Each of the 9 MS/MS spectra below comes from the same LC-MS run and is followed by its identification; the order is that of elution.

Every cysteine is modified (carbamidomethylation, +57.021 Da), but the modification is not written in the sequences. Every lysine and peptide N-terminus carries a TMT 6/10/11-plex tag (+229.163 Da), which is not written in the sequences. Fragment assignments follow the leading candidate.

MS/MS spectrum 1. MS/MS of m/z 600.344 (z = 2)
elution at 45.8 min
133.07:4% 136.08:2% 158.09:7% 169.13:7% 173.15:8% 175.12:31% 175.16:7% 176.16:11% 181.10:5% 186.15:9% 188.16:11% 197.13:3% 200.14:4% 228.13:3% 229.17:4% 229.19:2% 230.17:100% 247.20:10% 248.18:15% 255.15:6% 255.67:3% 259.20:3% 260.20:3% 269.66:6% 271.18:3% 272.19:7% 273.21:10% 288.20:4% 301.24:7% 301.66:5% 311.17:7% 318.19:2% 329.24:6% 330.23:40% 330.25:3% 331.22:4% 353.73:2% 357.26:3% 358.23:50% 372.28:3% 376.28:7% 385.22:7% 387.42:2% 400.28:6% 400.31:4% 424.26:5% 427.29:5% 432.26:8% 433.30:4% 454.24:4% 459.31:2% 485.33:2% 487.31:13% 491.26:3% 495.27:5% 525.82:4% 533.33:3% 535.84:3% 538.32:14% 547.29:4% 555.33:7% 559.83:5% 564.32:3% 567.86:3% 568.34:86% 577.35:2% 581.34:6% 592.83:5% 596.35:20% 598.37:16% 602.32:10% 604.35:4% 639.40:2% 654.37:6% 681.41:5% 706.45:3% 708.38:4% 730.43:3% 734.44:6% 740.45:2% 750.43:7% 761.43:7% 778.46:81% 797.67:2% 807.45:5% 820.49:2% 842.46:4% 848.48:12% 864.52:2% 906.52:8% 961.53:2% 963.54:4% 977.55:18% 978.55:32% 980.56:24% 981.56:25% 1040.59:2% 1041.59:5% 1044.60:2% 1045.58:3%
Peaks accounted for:
mz,ion
175.12,y1+ +R
288.20,y2+ +I
598.37,y5+ +PVN
842.46,y7+ +PM(ox)
358.23,b1+ +Q
602.32,b3+ +PM(ox)
158.09,y1-NH3+
271.18,y2-NH3+
385.22,y3-NH3+
581.34,y5-NH3+
681.41,y6-CH4SO+
778.46,y7-CH4SO+
538.32,b3-CH4SO+
734.44,b5-CH4SO+
848.48,b6-CH4SO+
330.23,a1+
427.29,a2+
568.34,parent-CH4SO++
230.17,intact tag
Best match: QPM(ox)PVNIR
Chance of being right: 95%
Monoisotopic mass: 1198.6695 Da
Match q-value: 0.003
Protein's organism: Mus musculus

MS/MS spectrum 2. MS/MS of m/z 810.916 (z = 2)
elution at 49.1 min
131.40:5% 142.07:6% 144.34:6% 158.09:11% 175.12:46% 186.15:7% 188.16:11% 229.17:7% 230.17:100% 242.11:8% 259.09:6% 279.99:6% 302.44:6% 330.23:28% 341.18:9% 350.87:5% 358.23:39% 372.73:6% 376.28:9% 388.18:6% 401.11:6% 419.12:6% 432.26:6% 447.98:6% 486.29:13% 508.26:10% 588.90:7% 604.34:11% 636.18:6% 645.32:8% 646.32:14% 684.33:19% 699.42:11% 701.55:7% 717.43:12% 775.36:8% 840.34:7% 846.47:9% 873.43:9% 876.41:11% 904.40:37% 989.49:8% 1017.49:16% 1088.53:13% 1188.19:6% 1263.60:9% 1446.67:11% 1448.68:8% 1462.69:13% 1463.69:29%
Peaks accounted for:
mz,ion
175.12,y1+ +R
432.26,y4+ +GTV
604.34,y6+ +AT
717.43,y7+ +L
846.47,y8+ +E
1263.60,y11+ +QCE
358.23,b1+ +Q
486.29,b2+ +Q
646.32,b3+ +C
775.36,b4+ +E
904.40,b5+ +E
1017.49,b6+ +L
1088.53,b7+ +A
158.09,y1-NH3+
699.42,y7-H2O+
330.23,a1+
876.41,a5+
989.49,a6+
259.09,internal EE
401.11,internal CEE-H2O
419.12,internal CEE
230.17,intact tag
Best match: QQCEELATGTVR
Chance of being right: 99%
Monoisotopic mass: 1619.8140 Da
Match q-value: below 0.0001

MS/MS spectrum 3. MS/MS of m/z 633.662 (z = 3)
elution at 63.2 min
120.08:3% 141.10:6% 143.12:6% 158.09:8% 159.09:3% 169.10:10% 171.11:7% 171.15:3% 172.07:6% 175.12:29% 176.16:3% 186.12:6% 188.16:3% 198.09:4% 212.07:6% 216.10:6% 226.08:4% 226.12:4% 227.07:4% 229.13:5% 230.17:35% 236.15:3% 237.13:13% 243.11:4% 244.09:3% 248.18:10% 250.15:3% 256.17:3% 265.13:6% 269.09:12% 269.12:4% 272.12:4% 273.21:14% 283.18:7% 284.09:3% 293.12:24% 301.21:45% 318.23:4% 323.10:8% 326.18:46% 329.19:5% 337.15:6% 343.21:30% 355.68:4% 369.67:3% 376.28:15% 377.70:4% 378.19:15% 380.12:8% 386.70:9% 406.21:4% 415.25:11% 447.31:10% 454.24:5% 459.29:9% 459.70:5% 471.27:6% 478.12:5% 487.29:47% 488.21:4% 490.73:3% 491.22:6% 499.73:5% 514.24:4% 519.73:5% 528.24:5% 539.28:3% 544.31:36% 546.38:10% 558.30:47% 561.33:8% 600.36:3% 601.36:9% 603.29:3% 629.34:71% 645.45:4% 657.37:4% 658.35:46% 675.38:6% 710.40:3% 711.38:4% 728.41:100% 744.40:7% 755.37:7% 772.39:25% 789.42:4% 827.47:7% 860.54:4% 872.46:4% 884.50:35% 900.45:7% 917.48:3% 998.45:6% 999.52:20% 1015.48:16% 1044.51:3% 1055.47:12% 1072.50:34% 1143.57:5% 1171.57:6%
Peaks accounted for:
mz,ion
175.12,y1+ +R
343.21,y3+ +PA
471.27,y4+ +Q
558.30,y5+ +S
629.34,y6+ +A
728.41,y7+ +V
827.47,y8+ +V
884.50,y9+ +G
999.52,y10+ +D
301.21,b1+ +A
487.29,b2+ +W
544.31,b3+ +G
658.35,b4+ +N
772.39,b5+ +N
900.45,b6+ +Q
1015.48,b7+ +D
1072.50,b8+ +G
1171.57,b9+ +V
158.09,y1-NH3+
229.13,y2-NH3+
326.18,y3-NH3+
454.24,y4-NH3+
710.40,y7-H2O+
711.38,y7-NH3+
755.37,b5-NH3+
998.45,b7-NH3+
1055.47,b8-NH3+
273.21,a1+
459.29,a2+
744.40,a5+
872.46,a6+
1044.51,a8+
1143.57,a9+
141.10,internal PA-CO
143.12,internal VA-CO
169.10,internal PA
171.11,internal VA
172.07,internal GN
198.09,internal SQ-H2O
216.10,internal SQ
226.12,internal QP
243.11,internal NQ
244.09,internal QD
256.17,internal GVV
272.12,internal DGV
159.09,W immonium
230.17,intact tag
Best match: AWGNNQDGVVASQPAR
Chance of being right: 99%
Monoisotopic mass: 1897.9598 Da
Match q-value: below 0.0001
Protein's organism: Mus musculus

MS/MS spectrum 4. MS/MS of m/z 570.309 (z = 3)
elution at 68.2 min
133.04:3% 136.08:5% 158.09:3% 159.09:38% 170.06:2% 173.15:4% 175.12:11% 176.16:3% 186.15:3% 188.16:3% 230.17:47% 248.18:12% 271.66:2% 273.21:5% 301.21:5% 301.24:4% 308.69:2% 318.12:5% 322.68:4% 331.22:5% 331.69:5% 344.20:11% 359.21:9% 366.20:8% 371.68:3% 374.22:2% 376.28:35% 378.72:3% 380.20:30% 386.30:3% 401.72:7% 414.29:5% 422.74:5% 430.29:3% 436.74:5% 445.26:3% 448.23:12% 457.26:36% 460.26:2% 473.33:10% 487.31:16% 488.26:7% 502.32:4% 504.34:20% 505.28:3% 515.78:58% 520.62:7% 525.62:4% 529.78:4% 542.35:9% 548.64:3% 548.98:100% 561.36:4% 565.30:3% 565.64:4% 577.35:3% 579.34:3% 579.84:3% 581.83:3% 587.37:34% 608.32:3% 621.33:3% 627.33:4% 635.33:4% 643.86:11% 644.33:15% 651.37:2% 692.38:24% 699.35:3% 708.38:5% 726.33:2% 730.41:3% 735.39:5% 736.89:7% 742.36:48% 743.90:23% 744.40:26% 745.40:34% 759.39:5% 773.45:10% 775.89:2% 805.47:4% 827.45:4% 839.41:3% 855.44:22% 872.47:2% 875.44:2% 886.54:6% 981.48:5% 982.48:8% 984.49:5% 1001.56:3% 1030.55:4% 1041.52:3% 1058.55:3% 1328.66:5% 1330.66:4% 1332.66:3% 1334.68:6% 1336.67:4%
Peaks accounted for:
mz,ion
376.28,y1+ +K
504.34,y2+ +Q
651.37,y3+ +M(ox)
359.21,b1+ +E
488.26,b2+ +E
322.68,b3++ +R
759.39,b4+ +D
380.20,b4++
872.47,b5+ +L
436.74,b5++
1058.55,b6+ +W
529.78,b6++
487.31,y2-NH3+
587.37,y3-CH4SO+
773.45,y4-CH4SO+
886.54,y5-CH4SO+
1001.56,y6-CH4SO+
627.33,b3-NH3+
742.36,b4-NH3+
371.68,b4-NH3++
855.44,b5-NH3+
1041.52,b6-NH3+
331.22,a1+
460.26,a2+
1030.55,a6+
548.98,parent-CH4SO+++
159.09,W immonium
230.17,intact tag
Best match: EERDLWM(ox)QK
Chance of being right: 99%
Monoisotopic mass: 1707.9020 Da
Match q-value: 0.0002
Protein's organism: Mus musculus

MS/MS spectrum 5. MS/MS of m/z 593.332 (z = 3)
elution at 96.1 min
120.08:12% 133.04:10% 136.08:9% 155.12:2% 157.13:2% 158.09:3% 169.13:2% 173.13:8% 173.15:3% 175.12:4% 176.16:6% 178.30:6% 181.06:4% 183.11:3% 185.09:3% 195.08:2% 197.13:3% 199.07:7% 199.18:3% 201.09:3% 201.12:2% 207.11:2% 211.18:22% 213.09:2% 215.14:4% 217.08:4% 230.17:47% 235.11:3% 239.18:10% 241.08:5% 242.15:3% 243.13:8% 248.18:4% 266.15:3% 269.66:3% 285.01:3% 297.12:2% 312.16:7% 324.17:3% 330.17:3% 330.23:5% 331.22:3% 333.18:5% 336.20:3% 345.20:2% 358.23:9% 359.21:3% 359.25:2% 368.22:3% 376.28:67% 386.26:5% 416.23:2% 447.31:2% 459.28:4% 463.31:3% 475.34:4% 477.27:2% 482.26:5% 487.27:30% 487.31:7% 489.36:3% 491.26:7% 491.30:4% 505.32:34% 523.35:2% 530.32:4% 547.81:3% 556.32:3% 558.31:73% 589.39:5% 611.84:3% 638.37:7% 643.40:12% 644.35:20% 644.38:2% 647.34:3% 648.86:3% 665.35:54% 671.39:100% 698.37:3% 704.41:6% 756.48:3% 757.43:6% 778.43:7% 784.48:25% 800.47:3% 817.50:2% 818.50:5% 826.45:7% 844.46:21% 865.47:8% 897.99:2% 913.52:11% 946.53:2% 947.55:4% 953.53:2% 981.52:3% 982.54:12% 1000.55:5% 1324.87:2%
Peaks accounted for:
mz,ion
376.28,y1+ +K
505.32,y2+ +E
665.35,y3+ +C
333.18,y3++
778.43,y4+ +L
865.47,y5+ +S
358.23,b1+ +Q
487.27,b2+ +E
558.31,b3+ +A
671.39,b4+ +L
784.48,b5+ +I
913.52,b6+ +E
1000.55,b7+ +S
359.25,y1-NH3+
487.31,y2-H2O+
647.34,y3-H2O+
324.17,y3-H2O++
982.54,b7-H2O+
330.23,a1+
459.28,a2+
530.32,a3+
643.40,a4+
756.48,a5+
173.13,internal SL-CO
183.11,internal SL-H2O
199.07,internal ES-H2O
201.09,internal EA
201.12,internal SL
215.14,internal IE-CO
217.08,internal ES
243.13,internal IE
312.16,internal IES-H2O
330.17,internal IES
133.04,C(cam) immonium
230.17,intact tag
Best match: QEALIESLCEK
Chance of being right: 99%
Monoisotopic mass: 1776.9697 Da
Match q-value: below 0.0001
Protein's organism: Mus musculus

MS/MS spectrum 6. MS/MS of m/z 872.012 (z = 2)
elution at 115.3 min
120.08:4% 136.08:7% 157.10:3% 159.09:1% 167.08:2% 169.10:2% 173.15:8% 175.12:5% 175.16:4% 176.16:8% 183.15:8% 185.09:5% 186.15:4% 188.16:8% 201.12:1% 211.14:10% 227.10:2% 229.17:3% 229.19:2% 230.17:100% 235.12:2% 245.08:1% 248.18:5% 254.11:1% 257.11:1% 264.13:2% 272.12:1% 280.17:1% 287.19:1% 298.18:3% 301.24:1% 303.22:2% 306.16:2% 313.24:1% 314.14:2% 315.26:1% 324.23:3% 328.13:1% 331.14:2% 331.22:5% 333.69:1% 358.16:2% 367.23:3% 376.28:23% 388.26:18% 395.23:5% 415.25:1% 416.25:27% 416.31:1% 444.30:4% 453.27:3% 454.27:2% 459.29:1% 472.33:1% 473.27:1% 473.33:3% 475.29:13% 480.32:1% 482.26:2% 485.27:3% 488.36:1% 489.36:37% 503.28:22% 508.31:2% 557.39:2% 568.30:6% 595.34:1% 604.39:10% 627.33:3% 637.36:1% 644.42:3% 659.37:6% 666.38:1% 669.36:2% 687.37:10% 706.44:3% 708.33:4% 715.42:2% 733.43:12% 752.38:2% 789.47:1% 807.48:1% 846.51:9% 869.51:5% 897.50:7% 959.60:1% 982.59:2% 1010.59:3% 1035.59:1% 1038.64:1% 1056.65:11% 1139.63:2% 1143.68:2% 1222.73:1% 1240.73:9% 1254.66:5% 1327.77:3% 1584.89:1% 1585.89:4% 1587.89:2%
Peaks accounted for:
mz,ion
376.28,y1+ +K
489.36,y2+ +L
604.39,y3+ +D
733.43,y4+ +E
846.51,y5+ +I
959.60,y6+ +L
1056.65,y7+ +P
1143.68,y8+ +S
1240.73,y9+ +P
1327.77,y10+ +S
416.25,b1+ +W
503.28,b2+ +S
687.37,b4+ +PS
897.50,b6+ +PL
1010.59,b7+ +I
1139.63,b8+ +E
1254.66,b9+ +D
715.42,y4-H2O+
415.25,y5-NH3++
1038.64,y7-H2O+
1222.73,y9-H2O+
485.27,b2-H2O+
669.36,b4-H2O+
388.26,a1+
475.29,a2+
659.37,a4+
869.51,a6+
982.59,a7+
157.10,internal SP-CO
167.08,internal SP-H2O
183.15,internal PL-CO
185.09,internal SP
211.14,internal PL
245.08,internal ED
254.11,internal SPS-H2O
272.12,internal SPS
280.17,internal SPL-H2O
298.18,internal SPL
324.23,internal PLI
358.16,internal IED
395.23,internal PSPL
453.27,internal PLIE
508.31,internal PSPLI
568.30,internal PLIED
637.36,internal PSPLIE
159.09,W immonium
230.17,intact tag
Best match: WSPSPLIEDLK
Chance of being right: 99%
Monoisotopic mass: 1742.0020 Da
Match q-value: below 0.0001
Further peaks fit a co-eluting peptide: TIISYIDEQFER (2+), giving y1+ 175.12, b2+ 444.30, b3+ 557.39, b4+ 644.42, y5+ 708.33, b5+ 807.48, b7+ 1035.59

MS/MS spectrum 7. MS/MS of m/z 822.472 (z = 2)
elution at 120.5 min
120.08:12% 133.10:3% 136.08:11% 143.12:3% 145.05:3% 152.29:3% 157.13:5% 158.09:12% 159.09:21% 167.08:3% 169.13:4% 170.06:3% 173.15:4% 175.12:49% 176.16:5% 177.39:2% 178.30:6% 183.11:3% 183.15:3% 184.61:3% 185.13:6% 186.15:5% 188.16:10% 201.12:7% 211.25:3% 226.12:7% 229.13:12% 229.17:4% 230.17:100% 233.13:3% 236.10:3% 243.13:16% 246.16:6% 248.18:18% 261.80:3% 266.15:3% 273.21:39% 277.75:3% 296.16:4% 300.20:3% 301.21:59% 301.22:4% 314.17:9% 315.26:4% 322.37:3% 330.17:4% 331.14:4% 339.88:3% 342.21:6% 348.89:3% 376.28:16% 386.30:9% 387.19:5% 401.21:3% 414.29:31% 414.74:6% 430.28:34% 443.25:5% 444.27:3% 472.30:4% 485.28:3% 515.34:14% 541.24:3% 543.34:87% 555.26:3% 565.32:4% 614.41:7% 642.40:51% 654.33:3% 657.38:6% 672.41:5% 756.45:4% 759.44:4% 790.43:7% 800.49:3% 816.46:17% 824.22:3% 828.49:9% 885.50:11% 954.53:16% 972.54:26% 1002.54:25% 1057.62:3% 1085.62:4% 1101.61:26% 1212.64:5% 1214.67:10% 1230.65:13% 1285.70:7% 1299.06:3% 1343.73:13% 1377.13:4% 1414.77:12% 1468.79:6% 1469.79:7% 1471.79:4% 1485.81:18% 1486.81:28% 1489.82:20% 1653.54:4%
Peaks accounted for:
mz,ion
175.12,y1+ +R
246.16,y2+ +A
430.28,y4+ +AL
672.41,y6+ +LE
759.44,y7+ +S
816.46,y8+ +G
1002.54,y9+ +W
1101.61,y10+ +V
1230.65,y11+ +E
1343.73,y12+ +L
301.21,b1+ +A
414.29,b2+ +L
543.34,b3+ +E
642.40,b4+ +V
828.49,b5+ +W
885.50,b6+ +G
972.54,b7+ +S
1085.62,b8+ +L
1214.67,b9+ +E
1285.70,b10+ +A
158.09,y1-NH3+
229.13,y2-NH3+
342.21,y3-NH3+
1212.64,y11-H2O+
954.53,b7-H2O+
273.21,a1+
386.30,a2+
515.34,a3+
614.41,a4+
800.49,a5+
1057.62,a8+
157.13,internal AL-CO
183.11,internal SL-H2O
185.13,internal AL
201.12,internal SL
243.13,internal LE
296.16,internal LEA-H2O
314.17,internal LEA
330.17,internal SLE
331.14,internal WGS
387.19,internal GSLE
401.21,internal SLEA
159.09,W immonium
230.17,intact tag
Best match: ALEVWGSLEALAR
Chance of being right: 99%
Monoisotopic mass: 1642.9245 Da
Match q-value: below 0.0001
Protein's organism: Mus musculus

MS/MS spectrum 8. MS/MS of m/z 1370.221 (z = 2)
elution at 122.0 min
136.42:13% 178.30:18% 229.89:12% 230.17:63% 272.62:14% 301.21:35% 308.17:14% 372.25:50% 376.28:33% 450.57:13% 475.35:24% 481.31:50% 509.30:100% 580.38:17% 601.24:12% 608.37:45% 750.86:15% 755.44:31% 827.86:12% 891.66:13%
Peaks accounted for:
mz,ion
376.28,y1+ +K
475.35,y2+ +V
301.21,b1+ +A
372.25,b2+ +A
509.30,b3+ +H
608.37,b4+ +V
755.44,b5+ +F
481.31,a3+
580.38,a4+
308.17,internal AHV
230.17,intact tag
Best match: AAHVFFTDSCPDALFNELVK
Chance of being right: 90%
Monoisotopic mass: 2738.4144 Da
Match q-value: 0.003
Protein's organism: Mus musculus

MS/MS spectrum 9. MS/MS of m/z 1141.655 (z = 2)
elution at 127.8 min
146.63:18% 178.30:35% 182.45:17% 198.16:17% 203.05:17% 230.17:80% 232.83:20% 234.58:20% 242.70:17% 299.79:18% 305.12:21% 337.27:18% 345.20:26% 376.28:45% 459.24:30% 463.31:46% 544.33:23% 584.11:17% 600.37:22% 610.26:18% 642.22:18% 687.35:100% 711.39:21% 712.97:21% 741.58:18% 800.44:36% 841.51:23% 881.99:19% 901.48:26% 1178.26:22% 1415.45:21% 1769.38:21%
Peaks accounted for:
mz,ion
376.28,y1+ +K
463.31,y2+ +S
600.37,y3+ +H
841.51,y5+ +IQ
345.20,b1+ +D
459.24,b2+ +N
687.35,b4+ +ID
800.44,b5+ +I
901.48,b6+ +T
711.39,y4-NH3+
544.33,a3+
230.17,intact tag
Best match: DNIDITLQWLIQHSK
Chance of being right: 99%
Monoisotopic mass: 2281.2836 Da
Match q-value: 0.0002

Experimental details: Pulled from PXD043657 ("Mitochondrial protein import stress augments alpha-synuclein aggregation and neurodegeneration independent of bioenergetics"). Organism: Mus musculus. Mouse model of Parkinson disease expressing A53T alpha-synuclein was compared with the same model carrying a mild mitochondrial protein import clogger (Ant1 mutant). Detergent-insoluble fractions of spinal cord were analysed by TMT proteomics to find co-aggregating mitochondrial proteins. Sample conditions: material: spinal cord, Triton X-100 insoluble fraction; extract: 0.5% Triton X-100 insoluble fraction. Digest: trypsin. The instrument was Orbitrap Fusion Lumos.